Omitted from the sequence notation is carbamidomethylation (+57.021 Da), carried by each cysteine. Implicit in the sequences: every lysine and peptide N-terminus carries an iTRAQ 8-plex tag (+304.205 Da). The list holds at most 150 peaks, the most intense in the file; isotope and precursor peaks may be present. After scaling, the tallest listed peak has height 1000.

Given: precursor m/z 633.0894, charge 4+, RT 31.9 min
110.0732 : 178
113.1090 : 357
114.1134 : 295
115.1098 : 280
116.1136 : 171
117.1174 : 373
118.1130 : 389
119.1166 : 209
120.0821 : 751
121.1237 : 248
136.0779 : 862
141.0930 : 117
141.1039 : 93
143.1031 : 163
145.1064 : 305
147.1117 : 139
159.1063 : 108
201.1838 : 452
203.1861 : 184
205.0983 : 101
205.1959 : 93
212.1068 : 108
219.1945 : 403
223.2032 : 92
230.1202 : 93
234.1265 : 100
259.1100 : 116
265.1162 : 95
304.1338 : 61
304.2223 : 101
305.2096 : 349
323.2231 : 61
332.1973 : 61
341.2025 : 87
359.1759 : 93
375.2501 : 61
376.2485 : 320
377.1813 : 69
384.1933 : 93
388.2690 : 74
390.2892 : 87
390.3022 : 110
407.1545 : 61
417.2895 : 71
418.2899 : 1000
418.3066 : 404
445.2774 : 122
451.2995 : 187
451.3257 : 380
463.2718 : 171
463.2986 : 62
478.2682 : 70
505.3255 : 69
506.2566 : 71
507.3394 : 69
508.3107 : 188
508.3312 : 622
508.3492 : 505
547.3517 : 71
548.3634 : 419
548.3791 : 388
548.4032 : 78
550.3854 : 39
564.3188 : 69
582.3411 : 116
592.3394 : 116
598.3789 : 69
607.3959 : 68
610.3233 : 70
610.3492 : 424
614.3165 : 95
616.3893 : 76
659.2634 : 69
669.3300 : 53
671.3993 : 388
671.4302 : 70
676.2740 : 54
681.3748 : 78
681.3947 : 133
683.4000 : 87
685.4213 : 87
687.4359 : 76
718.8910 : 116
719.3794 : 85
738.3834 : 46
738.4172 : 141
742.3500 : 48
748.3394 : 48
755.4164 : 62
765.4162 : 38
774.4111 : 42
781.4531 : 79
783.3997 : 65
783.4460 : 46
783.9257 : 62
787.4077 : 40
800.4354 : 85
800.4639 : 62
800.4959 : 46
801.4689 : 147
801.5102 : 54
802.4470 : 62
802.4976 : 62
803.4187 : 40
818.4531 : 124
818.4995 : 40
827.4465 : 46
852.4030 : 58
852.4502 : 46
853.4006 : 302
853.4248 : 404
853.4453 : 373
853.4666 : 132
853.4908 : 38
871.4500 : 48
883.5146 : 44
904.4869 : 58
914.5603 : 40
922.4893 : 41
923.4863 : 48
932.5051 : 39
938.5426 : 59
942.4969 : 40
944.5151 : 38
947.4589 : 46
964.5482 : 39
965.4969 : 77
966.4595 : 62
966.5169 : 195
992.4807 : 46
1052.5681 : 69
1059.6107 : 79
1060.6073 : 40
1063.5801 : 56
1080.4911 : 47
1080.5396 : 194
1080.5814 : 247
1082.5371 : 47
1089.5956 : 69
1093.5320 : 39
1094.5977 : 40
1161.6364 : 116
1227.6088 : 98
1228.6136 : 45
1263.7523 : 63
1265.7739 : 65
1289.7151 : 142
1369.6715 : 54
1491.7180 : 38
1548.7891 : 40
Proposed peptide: IPTANYEFGATFIDHPK
Estimated probability: 99%
Could also be: none
Modifications: only the fixed ones
Precursor error: -9.5 ppm
Intensity explained: 31%
Bond coverage: 12 of 16
Residues whose order the peaks leave open: P2-T3, G9-A10, T11-I13
Fragment annotation: 451.33: y1 | 548.36: y2 | 685.42: y3 | 800.46: y4 | 1161.64: y7 | 1289.72: y9 | 718.89: y10²⁺ | 783.40: y11²⁺ | 418.29: b1 | 616.39: b3 | 687.44: b4 | 801.47: b5 | 964.55: b6 | 1548.79: y11-NH3 | 774.41: y11-H2O²⁺ | 598.38: b3-H2O | 783.45: b5-H2O | 390.30: a1 | 407.15: int(NYE) | 110.07: Imm-H | 136.08: Imm-Y | 305.21: whole tag | 113.11: reporter ion | 114.11: reporter ion | 115.11: reporter ion | 116.11: reporter ion | 117.12: reporter ion | 118.11: reporter ion | 119.12: reporter ion

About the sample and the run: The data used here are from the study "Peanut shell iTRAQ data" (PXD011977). The specimen is from Arachis hypogaea. Recorded for this sample: run type: fraction series; material: shell; extract: high-pH reversed-phase peptide fraction; itraq channels: mixed treatment conditions. Digestion was done with trypsin. Acquisition was done on TripleTOF 5600.